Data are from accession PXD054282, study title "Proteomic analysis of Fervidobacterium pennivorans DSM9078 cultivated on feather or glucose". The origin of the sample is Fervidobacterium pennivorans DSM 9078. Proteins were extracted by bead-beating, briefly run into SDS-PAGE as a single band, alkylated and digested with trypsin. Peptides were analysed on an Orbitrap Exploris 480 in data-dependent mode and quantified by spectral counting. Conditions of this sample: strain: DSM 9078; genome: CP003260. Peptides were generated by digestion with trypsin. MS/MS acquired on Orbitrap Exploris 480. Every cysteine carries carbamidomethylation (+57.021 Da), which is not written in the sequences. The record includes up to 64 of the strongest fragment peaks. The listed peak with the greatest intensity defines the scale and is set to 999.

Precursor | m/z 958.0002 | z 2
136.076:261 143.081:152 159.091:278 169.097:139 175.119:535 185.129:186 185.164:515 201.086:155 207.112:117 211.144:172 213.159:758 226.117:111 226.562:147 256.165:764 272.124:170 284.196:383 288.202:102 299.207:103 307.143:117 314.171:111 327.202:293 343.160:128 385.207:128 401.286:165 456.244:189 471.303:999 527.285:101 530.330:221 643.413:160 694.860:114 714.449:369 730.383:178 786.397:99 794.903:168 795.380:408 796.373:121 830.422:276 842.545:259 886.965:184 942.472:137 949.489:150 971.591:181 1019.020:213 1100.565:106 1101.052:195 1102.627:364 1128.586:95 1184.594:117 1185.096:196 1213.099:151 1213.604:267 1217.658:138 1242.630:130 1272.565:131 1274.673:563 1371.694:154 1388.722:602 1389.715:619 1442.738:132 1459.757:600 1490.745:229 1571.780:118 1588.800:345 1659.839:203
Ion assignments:
y1 175.119
y2 288.202
y3 401.286
y4 530.330
y5 643.413
y6 714.449
y7 842.545
y8 971.591
y9 1102.627
y10 1217.658
y11 1274.673
y12 1388.722
y12^2 694.860
y13 1459.757
y13^2 730.383
y14 1588.800
y14^2 794.903
y15 1659.839
y15^2 830.422
y16^2 886.965
b2 143.081
b3 256.165
b4 327.202
b5 456.244
b6 527.285
y12-NH3 1371.694
y13-NH3 1442.738
y14-NH3 1571.780
y14-NH3^2 786.397
a4 299.207
parent-NH3^2 949.489
internal-AL 185.129
internal-AE 201.086
internal-AEA 272.124
internal-LAE 314.171
internal-ALAE 385.207
y12+i 1389.715
Proposed peptide: AALAEANGDMEKAIEILR
Posterior probability: 99%
Other candidates: none close
Mods: none; Monoisotopic mass: 1913.9881 Da; Cleavages seen: 16 of 17; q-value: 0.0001; Protein: Elongation factor Ts (tsf, H9UB54); Residues: 24-41; Precursor neutral mass: 1913.986 Da; Residues whose order the peaks leave open: none